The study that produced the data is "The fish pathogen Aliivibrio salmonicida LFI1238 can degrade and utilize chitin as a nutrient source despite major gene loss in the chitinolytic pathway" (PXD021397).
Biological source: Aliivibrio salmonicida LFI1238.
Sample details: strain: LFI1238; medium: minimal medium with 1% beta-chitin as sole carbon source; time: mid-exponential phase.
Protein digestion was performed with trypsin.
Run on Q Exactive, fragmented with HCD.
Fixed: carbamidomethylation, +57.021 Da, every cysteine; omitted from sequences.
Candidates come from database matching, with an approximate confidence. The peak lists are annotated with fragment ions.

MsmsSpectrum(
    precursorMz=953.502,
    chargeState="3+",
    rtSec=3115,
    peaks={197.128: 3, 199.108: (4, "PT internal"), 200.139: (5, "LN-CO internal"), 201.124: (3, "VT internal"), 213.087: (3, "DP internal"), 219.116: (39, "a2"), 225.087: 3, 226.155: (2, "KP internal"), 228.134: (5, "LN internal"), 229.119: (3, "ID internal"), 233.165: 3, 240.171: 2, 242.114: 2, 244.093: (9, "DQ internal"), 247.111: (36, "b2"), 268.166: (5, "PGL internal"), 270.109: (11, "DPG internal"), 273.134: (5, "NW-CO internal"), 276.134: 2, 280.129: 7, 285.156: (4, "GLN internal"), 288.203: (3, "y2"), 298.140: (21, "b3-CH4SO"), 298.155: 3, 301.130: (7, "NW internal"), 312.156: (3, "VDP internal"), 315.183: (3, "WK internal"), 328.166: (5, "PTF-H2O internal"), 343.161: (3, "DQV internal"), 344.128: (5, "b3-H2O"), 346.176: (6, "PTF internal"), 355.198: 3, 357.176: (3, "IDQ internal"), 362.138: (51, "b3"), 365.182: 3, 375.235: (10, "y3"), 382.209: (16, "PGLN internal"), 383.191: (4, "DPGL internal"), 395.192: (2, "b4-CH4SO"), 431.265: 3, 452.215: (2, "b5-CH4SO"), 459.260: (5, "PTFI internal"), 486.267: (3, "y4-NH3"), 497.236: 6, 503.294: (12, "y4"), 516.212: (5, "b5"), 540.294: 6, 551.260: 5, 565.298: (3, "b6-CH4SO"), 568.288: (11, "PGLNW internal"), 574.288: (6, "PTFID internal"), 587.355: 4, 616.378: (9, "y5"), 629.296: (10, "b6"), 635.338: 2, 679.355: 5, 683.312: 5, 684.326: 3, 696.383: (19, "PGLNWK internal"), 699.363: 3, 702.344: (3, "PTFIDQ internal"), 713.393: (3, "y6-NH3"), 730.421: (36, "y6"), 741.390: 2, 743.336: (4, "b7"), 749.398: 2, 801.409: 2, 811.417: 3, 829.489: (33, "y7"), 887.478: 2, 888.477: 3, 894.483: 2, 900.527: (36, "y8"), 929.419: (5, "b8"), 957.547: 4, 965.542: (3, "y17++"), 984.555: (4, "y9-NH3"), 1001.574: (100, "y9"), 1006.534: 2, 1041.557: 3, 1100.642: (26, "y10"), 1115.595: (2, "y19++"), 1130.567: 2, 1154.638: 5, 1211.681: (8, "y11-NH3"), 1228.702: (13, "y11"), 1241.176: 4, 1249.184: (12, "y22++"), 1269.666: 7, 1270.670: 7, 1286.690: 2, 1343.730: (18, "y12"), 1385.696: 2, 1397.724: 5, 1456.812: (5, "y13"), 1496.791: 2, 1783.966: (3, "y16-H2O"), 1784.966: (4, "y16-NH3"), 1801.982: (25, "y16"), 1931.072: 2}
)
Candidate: M[Oxidation]VDPGLNWKPTFIDQVTAVNIQSIR (confidence 0.99)
Share of listed intensity explained: 83%
Bonds covered: 19 of 24
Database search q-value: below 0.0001
Protein match: Protein HflK (hflK, B6EMQ5)
Residues: 116-140
Residues whose order the peaks leave open: M1-V2, P4-G5, P10-F12, I24-R25